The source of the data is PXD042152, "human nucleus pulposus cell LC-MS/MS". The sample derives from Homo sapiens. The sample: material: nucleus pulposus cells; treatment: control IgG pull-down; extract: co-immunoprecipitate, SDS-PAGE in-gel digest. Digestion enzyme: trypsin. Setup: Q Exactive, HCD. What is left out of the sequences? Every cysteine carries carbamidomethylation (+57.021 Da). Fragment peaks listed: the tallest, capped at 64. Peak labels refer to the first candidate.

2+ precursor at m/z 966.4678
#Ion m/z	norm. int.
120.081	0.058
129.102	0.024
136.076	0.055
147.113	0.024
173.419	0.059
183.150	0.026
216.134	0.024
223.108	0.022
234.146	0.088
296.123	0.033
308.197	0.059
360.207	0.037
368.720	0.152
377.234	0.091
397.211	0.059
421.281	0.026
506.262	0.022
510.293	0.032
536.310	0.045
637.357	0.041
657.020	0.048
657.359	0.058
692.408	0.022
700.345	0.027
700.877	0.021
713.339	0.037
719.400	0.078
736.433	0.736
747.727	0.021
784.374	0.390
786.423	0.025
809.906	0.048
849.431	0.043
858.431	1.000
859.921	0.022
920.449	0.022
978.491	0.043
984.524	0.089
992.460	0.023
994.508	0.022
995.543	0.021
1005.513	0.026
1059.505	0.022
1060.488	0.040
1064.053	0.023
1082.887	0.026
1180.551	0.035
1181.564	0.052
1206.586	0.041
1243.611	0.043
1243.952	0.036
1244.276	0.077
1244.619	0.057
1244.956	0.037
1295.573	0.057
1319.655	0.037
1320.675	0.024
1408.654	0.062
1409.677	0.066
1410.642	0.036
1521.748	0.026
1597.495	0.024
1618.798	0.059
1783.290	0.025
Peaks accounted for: y1 +K (147.113) | y2 +S (234.146) | y3 +Y (397.211) | y4 +L (510.293) | y5 +F (657.359) | y8 +GTY (978.491) | y10 +SD (1180.551) | y11 +D (1295.573) | y12 +L (1408.654) | y13 +I (1521.748) | y14 +P (1618.798) | y14++ (809.906) | y15++ +P (858.431) | b6 (637.357) | y1-H2O (129.102) | y2-H2O (216.134) | y15-H2O++ (849.431) | b3-H2O (296.123) | b5-H2O (506.262) | internal PPI (308.197) | internal PPIL (421.281) | internal PPILD (536.310) | imm. F (120.081) | imm. Y (136.076)
Ranking:
* N[+0.9840]TPPILDSDGTYFLYSK | secure, 98%
PTMs: deamidation on N1; Monoisotopic mass: 1930.9200 Da; Precursor error: +0.5 ppm; Intensity explained: 43%; Backbone bonds with an ion: 12 of 16; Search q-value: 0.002